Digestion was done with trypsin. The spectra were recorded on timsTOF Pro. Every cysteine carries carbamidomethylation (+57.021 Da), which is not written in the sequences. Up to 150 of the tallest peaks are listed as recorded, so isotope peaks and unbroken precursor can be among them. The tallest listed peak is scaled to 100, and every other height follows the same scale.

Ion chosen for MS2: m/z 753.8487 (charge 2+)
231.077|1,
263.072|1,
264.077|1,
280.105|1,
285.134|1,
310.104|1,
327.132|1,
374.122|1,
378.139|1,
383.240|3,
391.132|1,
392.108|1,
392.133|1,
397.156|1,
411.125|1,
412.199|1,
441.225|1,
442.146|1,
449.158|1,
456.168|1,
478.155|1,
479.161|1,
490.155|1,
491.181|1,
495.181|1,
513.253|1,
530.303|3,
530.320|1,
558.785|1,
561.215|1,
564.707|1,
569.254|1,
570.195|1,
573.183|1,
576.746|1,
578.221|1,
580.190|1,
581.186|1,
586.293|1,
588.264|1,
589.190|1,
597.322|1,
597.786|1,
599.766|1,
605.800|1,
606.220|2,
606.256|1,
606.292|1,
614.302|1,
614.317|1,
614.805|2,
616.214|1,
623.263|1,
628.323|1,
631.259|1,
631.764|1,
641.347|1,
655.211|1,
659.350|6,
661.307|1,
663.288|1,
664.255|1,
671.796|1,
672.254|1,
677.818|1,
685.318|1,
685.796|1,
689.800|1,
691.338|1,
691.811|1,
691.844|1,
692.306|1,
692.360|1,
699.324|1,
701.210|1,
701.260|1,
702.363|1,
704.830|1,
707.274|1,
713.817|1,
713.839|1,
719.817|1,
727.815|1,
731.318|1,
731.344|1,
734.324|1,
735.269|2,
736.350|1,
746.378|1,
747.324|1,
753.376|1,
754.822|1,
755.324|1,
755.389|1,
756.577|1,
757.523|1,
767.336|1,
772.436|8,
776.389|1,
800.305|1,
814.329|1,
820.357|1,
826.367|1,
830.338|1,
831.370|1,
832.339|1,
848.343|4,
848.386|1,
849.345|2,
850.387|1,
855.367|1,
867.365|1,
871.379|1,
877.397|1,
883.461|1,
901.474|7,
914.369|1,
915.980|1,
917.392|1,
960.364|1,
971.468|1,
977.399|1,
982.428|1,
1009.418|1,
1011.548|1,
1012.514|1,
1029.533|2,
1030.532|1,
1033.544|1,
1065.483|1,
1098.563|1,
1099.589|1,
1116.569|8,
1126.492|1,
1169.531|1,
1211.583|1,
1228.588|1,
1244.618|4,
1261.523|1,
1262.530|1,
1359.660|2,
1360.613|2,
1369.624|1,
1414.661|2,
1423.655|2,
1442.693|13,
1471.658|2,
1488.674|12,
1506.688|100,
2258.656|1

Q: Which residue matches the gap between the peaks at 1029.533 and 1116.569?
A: The gap equals 87.036 and corresponds to serine (S), which has a residue mass of 87.032.

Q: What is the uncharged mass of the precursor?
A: 1505.683 Da, calculated as (m/z − 1.00728) × 2.

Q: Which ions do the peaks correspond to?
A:
263.072 → b2
327.132 → b3-CH4SO
383.240 → y3
391.132 → b3
392.133 → b3 13C
478.155 → b4
479.161 → b4 13C
530.303 → y4
558.785 → y9 2+
578.221 → a5
589.190 → b5-NH3
606.220 → b5
614.302 → y10-NH3 2+
631.259 → b10 2+
631.764 → b10 2+ 13C
641.347 → y5-H2O
659.350 → y5
671.796 → b11-H2O 2+
735.269 → b6
772.436 → y6
830.338 → b7-H2O
848.343 → b7
849.345 → b7 13C
883.461 → y7-H2O
901.474 → y7
960.364 → b8-NH3
977.399 → b8
1012.514 → y8-NH3
1029.533 → y8
1030.532 → y8 13C
1098.563 → y9-H2O
1116.569 → y9
1244.618 → y10
1261.523 → b10
1262.530 → b10 13C
1359.660 → y11
1506.688 → precursor

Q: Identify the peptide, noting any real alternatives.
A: M(+15.99)DQSQEIEFHVK
Conf.: 0.99